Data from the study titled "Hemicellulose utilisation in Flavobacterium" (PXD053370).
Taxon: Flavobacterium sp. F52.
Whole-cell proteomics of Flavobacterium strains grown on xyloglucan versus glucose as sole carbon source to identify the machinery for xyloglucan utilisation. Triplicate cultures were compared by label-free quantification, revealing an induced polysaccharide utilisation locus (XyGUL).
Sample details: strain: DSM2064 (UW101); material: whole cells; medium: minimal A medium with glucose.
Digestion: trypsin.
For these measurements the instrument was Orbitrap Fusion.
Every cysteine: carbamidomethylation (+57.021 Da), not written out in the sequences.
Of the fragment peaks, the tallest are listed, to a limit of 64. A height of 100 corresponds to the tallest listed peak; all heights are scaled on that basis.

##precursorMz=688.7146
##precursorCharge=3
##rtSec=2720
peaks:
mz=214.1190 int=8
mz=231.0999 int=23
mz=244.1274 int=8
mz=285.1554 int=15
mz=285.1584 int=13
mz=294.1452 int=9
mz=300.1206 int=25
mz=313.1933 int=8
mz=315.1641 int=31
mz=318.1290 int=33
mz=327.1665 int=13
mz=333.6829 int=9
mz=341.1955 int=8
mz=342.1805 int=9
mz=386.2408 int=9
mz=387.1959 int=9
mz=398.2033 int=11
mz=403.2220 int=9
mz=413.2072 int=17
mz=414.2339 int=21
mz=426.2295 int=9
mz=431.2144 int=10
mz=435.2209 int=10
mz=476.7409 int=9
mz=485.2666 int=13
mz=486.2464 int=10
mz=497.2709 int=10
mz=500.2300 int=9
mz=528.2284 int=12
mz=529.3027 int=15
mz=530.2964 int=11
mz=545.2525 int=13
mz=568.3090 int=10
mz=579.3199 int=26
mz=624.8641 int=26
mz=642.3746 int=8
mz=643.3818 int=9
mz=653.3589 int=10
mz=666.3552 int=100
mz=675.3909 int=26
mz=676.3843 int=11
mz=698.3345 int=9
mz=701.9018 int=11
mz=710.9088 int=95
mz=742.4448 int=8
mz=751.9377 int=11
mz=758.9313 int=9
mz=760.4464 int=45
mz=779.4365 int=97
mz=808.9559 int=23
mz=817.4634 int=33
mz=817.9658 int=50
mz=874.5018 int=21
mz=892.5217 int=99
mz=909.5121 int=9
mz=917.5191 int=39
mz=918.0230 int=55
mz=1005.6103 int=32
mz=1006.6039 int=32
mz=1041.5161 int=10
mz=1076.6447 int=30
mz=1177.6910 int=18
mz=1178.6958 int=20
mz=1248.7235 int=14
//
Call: TESLNVATATAIILSEFKR
Probability correct: 99%
PTMs: none; Elemental formula: C91H154N24O30; Calculated mass: 2063.1263 Da; Intensity explained: 79%; Cleavages seen: 14 of 18; Observed mass: 2063.122 Da; Order not fixed by the main ion series: T1-E2, E16-R19
Peak labels: {"214.1190": "int. NV", "231.0999": "b2", "244.1274": "int. ATA", "285.1554": "int. NVA", "300.1206": "b3-H2O", "315.1641": "int. SLN", "318.1290": "b3", "333.6829": "y5^2", "413.2072": "b4-H2O", "414.2339": "int. SLNV", "431.2144": "b4", "528.2284": "b5-NH3", "545.2525": "b5", "579.3199": "y4", "624.8641": "y11^2", "666.3552": "y5", "675.3909": "y12^2", "698.3345": "b7-NH3", "701.9018": "y13-H2O^2", "710.9088": "y13^2", "751.9377": "y14-NH3^2", "760.4464": "y14^2", "779.4365": "y6", "808.9559": "y15-NH3^2", "817.4634": "y15^2", "817.9658": "y15^2 M+1", "874.5018": "y7-H2O", "892.5217": "y7", "917.5191": "y17^2", "918.0230": "y17^2 M+1", "1005.6103": "y8", "1041.5161": "b11-H2O", "1076.6447": "y9", "1177.6910": "y10", "1178.6958": "y10 M+1", "1248.7235": "y11"}